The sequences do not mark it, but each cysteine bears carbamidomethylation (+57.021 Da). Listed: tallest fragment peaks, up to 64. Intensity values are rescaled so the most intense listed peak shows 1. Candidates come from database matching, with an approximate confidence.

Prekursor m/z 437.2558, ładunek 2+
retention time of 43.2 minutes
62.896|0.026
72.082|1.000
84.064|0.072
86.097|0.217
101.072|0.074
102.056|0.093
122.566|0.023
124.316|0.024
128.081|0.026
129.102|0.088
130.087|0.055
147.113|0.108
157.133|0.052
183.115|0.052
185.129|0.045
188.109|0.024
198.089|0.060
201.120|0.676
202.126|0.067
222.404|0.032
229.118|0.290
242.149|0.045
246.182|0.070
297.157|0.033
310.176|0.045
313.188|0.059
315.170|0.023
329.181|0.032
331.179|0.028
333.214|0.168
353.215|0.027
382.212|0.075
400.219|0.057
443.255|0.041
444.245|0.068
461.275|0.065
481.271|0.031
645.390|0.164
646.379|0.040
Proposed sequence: VEALQSVK, 0.99
Elemental formula: C38H68N10O13; Calculated monoisotopic mass: 872.4967 Da; Intensity explained: 83%; Bonds covered: 5 of 7; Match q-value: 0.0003; Source protein: ATP synthase subunit b (atpF, Q04HT5); Location: 119-126; Measured neutral mass: 872.497 Da; Residues the ladder does not order: V1-E2, A3-L4
Peak annotations: 72.082: immonium V, 86.097: immonium L/I, 101.072: immonium Q, 102.056: immonium E, 129.102: y1-H2O, 130.087: y1-NH3, 147.113: y1, 157.133: internal AL-CO, 185.129: internal AL, 201.120: a2, 229.118: b2, 242.149: internal LQ, 246.182: y2, 313.188: internal ALQ, 329.181: internal LQS, 333.214: y3, 400.219: internal ALQS, 443.255: y4-H2O, 444.245: y4-NH3, 461.275: y4, 645.390: y6

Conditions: Species listed for the study: Streptococcus pneumoniae TIGR4 and Streptococcus pneumoniae D39. Proteins were proteolysed with trypsin. The peptides were measured on Q Exactive HF.